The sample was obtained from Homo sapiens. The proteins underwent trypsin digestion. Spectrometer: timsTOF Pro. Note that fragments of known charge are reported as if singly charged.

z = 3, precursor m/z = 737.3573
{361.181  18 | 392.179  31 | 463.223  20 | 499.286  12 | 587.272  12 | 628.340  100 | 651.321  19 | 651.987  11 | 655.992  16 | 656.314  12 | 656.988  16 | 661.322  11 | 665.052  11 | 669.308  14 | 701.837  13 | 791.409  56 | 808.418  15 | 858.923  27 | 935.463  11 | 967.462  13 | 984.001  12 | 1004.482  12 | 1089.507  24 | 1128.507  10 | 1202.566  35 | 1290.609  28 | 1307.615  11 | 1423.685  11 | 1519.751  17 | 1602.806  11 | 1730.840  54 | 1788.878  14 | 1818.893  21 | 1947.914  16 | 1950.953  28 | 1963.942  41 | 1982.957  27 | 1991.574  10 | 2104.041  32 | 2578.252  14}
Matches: {"DLYANNVLSGGT[Dehydrated]TMYPGIADR": 0.15, "DLYANNVLSGGTT[Dehydrated]MYPGIADR": 0.15, "DLYANNVLS[Dehydrated]GGTTMYPGIADR": 0.10}
Observed mass: 2209.050 Da
Peaks accounted for (best match): 361.18 [y3]; 392.18 [b3]; 463.22 [b4]; 628.34 [y6]; 661.32 [y19 3+]; 701.84 [y14-H2O 2+]; 791.41 [y7]; 1089.51 [y10-NH3]; 1202.57 [y12-H2O]; 1307.62 [y13]; 1519.75 [y15]; 1730.84 [y17-NH3]; 1818.89 [y18]; 1963.94 [y19-H2O]